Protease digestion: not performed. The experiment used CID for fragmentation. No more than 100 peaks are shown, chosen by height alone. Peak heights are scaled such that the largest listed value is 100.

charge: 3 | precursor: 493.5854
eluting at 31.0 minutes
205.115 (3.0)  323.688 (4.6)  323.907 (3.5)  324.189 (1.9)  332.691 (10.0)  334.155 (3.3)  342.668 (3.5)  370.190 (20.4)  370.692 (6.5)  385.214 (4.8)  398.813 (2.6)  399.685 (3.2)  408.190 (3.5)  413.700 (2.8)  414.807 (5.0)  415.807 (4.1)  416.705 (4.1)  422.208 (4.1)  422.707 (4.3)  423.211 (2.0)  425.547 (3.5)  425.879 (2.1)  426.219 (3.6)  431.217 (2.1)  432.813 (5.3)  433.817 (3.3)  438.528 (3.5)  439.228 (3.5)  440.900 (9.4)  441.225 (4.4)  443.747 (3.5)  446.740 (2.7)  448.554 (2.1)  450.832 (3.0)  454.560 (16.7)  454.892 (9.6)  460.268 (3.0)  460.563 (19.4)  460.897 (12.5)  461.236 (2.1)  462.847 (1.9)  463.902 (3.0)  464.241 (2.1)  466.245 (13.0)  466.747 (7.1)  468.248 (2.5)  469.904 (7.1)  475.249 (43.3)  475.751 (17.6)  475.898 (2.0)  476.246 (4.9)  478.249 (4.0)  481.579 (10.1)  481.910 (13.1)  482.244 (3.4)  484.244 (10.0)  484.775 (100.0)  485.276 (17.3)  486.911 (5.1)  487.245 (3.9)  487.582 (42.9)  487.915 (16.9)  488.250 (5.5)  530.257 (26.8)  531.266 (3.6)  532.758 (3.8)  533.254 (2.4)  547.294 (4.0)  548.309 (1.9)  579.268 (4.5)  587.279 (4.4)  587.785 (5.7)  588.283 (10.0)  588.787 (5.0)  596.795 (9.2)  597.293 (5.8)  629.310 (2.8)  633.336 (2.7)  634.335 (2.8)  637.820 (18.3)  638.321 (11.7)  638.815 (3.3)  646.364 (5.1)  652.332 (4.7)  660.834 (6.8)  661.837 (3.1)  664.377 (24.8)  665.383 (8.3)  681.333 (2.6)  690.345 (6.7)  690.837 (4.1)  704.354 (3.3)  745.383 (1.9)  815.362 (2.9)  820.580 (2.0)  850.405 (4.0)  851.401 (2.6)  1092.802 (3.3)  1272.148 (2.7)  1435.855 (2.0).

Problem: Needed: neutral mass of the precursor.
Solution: Computed: 1477.734 Da. Method: (m/z − 1.00728) × 3.

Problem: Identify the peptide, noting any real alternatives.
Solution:
- ASKQDGPMPKPHSV: 99%

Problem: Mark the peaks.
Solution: y2 at 205.115, y6-H2O 2+ at 323.688, y6-H2O 2+ M+1 at 324.189, y6 2+ at 332.691, b7-NH3 2+ at 334.155, b7 2+ at 342.668, b8 2+ at 408.190, y4 at 439.228, y8 2+ at 446.740, PKPH internal at 460.268, y9-H2O 2+ at 466.245, y9-H2O 2+ M+1 at 466.747, y13 3+ at 469.904, y9 2+ at 475.249, y9 2+ M+1 at 475.751, parent-H2O 3+ at 487.582, parent-H2O 3+ M+1 at 487.915, parent-H2O 3+ M+2 at 488.250, b5 at 530.257, b5 M+1 at 531.266, y10 2+ at 532.758, PKPHS internal at 547.294, b6 at 587.279, y11-H2O 2+ at 587.785, y11-NH3 2+ at 588.283, y11-NH3 2+ M+1 at 588.787, y11 2+ at 596.795, y11 2+ M+1 at 597.293, b12-NH3 2+ at 629.310, b12 2+ at 637.820, b12 2+ M+1 at 638.321, y6-H2O at 646.364, y12-NH3 2+ at 652.332, y12 2+ at 660.834, y6 at 664.377, y6 M+1 at 665.383, b13 2+ at 681.333, y13 2+ at 704.354, b8 at 815.362